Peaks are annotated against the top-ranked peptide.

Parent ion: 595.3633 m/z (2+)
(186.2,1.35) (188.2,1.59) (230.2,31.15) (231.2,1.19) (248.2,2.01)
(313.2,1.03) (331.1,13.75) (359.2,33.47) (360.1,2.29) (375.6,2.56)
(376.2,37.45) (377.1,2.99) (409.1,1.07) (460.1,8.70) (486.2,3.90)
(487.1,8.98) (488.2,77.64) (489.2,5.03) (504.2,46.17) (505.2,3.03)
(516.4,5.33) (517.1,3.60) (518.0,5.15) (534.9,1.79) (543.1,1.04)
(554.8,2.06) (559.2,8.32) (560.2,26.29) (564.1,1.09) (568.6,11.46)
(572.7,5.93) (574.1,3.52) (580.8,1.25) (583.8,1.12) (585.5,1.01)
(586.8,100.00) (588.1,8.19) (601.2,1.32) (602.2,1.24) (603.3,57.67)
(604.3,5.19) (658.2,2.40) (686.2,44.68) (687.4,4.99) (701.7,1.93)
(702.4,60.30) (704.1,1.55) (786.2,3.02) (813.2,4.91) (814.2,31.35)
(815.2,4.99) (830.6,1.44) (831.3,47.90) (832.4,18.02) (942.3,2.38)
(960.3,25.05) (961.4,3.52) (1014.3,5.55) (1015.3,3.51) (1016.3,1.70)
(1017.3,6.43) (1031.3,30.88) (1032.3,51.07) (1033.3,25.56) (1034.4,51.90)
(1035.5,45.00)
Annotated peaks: [(331.1, "a1"), (359.2, "b1"), (360.1, "b1+i"), (376.2, "y1"), (377.1, "y1+i"), (460.1, "b2"), (814.2, "b6"), (815.2, "b6+i"), (831.3, "y6"), (832.4, "y6+i")]
Match: [TMT6plex]-ETGSPLK[TMT6plex] (prob. 0.90)
Mods: a TMT 6/10/11-plex tag on the N-terminus and a TMT 6/10/11-plex tag on K7
Elemental formula: C47[13C]8H94N10[15N]2O16
Calculated mass: 1188.7120 Da
Error: +0.1 ppm
Intensity explained: 20%
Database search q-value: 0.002
Organism: Mus musculus
Order not fixed by the main ion series: G3-L6

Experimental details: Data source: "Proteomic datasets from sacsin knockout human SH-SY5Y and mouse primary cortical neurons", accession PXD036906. The sample is from Mus musculus. Enzymatic digestion was performed using trypsin. The peptide ions were fragmented by CID. Fragment masses are of low resolution, good to about 0.5 m/z.